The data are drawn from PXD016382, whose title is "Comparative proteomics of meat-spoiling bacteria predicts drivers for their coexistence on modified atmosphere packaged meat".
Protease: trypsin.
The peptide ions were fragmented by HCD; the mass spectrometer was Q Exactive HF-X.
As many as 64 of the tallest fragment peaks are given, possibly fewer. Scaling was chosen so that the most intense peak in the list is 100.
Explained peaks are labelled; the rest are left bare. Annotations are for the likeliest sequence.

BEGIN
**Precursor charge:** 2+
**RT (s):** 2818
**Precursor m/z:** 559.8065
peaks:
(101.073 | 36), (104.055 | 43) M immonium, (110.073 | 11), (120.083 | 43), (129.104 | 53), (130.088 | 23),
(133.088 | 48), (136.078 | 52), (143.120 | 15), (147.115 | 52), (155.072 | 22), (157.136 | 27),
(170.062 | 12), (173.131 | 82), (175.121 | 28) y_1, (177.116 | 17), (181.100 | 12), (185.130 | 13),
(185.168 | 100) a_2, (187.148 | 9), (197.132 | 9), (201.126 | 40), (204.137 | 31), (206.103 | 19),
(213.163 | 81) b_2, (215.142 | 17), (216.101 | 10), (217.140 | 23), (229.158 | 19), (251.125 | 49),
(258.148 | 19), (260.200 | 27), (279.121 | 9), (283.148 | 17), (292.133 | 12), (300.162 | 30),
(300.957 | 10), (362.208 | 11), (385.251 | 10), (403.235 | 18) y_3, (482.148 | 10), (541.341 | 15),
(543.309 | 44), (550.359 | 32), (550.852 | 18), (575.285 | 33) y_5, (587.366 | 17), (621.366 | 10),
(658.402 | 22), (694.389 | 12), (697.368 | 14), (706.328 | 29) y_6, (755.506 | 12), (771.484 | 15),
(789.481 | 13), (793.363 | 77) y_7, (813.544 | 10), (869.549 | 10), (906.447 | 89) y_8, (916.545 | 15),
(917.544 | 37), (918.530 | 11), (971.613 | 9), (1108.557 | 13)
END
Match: VLLSMGDVER
Estimated probability: 99%
Also possible: none found
Monoisotopic mass: 1117.5801 Da; Share of listed intensity explained: 29%; Observed mass: 1117.598 Da